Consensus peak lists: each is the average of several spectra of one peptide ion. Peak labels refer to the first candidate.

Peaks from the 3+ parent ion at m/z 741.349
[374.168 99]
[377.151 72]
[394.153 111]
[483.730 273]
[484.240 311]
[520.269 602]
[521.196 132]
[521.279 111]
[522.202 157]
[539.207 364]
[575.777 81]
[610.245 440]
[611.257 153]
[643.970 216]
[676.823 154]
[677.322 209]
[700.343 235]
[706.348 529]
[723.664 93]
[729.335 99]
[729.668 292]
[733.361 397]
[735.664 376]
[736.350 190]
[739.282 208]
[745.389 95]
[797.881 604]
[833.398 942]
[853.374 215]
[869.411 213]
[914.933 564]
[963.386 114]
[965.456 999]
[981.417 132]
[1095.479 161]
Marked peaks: 520.27 (y4) | 706.35 (y5) | 869.41 (y6) | 483.73 (y7++) | 1095.48 (y8) | 676.82 (y10++) | 733.36 (y11++) | 797.88 (y12++) | 833.40 (y13++) | 914.93 (y14++) | 965.46 (y15++) | 643.97 (y15+++) | 394.15 (b3) | 539.21 (b4-H2O) | 610.25 (b5-H2O) | 739.28 (b6-H2O) | 981.42 (b8-H2O) | 735.66 (precursor-NH3+++) | 374.17 (internal PFE) | 484.24 (internal EKEP) | 521.28 (y4 13C) | 611.26 (b5-H2O 13C) | 677.32 (y10++ 13C)
Possible peptides:
1) EYTYAELEKEPYWPFEK (high)
Modified residues: none | Calculated monoisotopic mass: 2221.0256 Da | Explained intensity: 82%

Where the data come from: Sample species: Zea mays. Fragmentation = CID.